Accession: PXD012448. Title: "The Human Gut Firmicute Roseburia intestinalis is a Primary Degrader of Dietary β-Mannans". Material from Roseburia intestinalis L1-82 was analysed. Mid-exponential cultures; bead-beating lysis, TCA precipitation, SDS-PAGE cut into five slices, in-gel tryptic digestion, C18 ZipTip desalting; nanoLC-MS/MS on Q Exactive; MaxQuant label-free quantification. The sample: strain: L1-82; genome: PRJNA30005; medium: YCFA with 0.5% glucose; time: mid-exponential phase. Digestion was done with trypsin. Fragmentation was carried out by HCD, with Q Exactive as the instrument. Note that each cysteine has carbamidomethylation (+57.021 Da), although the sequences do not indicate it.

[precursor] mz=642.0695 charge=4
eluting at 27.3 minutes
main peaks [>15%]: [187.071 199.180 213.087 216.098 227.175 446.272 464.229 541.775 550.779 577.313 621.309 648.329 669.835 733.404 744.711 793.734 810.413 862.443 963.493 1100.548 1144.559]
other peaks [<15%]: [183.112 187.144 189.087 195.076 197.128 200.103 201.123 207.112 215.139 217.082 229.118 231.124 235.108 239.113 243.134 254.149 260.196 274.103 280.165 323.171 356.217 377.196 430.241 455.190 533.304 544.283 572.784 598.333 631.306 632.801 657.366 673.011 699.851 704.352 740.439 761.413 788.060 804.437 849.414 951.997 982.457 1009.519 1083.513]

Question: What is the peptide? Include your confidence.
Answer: GEFSQNGFKNDLKHTEGVLSMAR
Confidence: 99%

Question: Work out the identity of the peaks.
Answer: 187.07 is b2, 377.20 is y3, 464.23 is y4, 541.78 is y10-H2O++, 550.78 is y10++, 577.31 is y5, 673.01 is y18+++, 733.40 is y7, 744.71 is y20+++, 793.73 is y21+++, 862.44 is y8, 952.00 is y17++, 963.49 is y9, 1100.55 is y10